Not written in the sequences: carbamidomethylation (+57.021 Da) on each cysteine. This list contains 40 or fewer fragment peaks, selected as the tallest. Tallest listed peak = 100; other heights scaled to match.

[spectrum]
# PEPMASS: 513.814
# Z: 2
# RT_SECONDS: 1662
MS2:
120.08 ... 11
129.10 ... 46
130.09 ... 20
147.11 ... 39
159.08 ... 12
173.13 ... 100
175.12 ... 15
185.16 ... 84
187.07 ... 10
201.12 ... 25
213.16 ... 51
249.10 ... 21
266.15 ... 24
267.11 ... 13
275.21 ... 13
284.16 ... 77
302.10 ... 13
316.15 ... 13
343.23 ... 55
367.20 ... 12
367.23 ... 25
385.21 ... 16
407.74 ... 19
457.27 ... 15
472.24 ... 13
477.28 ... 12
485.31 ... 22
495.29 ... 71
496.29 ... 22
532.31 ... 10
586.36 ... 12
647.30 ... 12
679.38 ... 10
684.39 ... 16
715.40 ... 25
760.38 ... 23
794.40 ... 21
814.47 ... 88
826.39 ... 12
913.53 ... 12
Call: IVVEKDPVK (secure, 99%)
Modifications: none
Formula: C47H83N11O14
Matched intensity: 45%
Bonds covered: 6 of 8
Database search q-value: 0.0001
Protein's organism: Marchantia polymorpha
Neutral mass: 1025.613 Da
Stretches of unproven order: K5-D6, P7-V8
Marked peaks: y1-18 = 129.10 | y1-17 = 130.09 | y1 = 147.11 | a2 = 185.16 | b2 = 213.16 | y3 = 343.23 | y7^2 = 407.74 | y8^2 = 457.27 | internal VEKD = 472.24 | y5 = 586.36 | b6 = 684.39 | y6 = 715.40 | y7 = 814.47 | y8 = 913.53

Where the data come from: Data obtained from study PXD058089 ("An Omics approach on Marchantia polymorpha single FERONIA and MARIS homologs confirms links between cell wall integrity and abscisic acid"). Sample species: Marchantia polymorpha. Sample conditions: run type: fraction series; material: thallus with rhizoids; pooled conditions: Tak-1, Tak-2, Mpfer-1, Mpmri-1; extract: strong cation exchange fractionation; fraction: SCX fraction 7. Proteins were proteolysed with trypsin. Instrument: Q Exactive Plus (fragmentation by HCD).